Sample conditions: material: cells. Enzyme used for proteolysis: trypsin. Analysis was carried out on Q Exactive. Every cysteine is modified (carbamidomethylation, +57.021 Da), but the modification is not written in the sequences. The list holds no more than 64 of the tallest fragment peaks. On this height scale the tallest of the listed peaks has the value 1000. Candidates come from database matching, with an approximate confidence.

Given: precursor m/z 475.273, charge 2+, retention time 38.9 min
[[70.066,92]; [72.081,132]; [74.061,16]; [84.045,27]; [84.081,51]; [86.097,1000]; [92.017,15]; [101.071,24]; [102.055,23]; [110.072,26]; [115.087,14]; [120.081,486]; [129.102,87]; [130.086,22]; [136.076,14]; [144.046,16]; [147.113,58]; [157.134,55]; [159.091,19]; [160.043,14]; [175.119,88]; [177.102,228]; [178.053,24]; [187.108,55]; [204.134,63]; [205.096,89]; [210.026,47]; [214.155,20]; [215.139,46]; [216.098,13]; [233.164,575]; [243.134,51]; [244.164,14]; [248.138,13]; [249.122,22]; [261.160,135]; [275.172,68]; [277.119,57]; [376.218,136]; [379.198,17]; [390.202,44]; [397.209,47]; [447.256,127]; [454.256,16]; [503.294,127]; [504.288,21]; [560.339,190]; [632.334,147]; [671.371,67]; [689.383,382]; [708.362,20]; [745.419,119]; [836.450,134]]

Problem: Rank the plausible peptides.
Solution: LFELATAGK
Certainty: very high

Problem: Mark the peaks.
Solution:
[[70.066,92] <unknown>; [72.081,132] <unknown>; [74.061,16] <T immonium>; [84.045,27] <E-H2O immonium>; [84.081,51] <K-NH3 immonium>; [86.097,1000] <L/I immonium>; [92.017,15] <unknown>; [101.071,24] <unknown>; [102.055,23] <E immonium>; [110.072,26] <unknown>; [115.087,14] <unknown>; [120.081,486] <F immonium>; [129.102,87] <y1-H2O>; [130.086,22] <y1-NH3>; [136.076,14] <unknown>; [144.046,16] <unknown>; [147.113,58] <y1>; [157.134,55] <unknown>; [159.091,19] <unknown>; [160.043,14] <unknown>; [175.119,88] <unknown>; [177.102,228] <unknown>; [178.053,24] <unknown>; [187.108,55] <y2-NH3>; [204.134,63] <y2>; [205.096,89] <unknown>; [210.026,47] <unknown>; [214.155,20] <unknown>; [215.139,46] <int. EL-CO>; [216.098,13] <unknown>; [233.164,575] <a2>; [243.134,51] <int. EL>; [244.164,14] <unknown>; [248.138,13] <unknown>; [249.122,22] <int. FE-CO>; [261.160,135] <b2>; [275.172,68] <y3>; [277.119,57] <int. FE>; [376.218,136] <y4>; [379.198,17] <unknown>; [390.202,44] <b3>; [397.209,47] <unknown>; [447.256,127] <y5>; [454.256,16] <unknown>; [503.294,127] <unknown>; [504.288,21] <unknown>; [560.339,190] <y6>; [632.334,147] <unknown>; [671.371,67] <y7-H2O>; [689.383,382] <y7>; [708.362,20] <unknown>; [745.419,119] <unknown>; [836.450,134] <y8>]

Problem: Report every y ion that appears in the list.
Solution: y1, y2, y3, y4, y5, y6, y7 and y8.

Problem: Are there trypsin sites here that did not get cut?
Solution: There are none.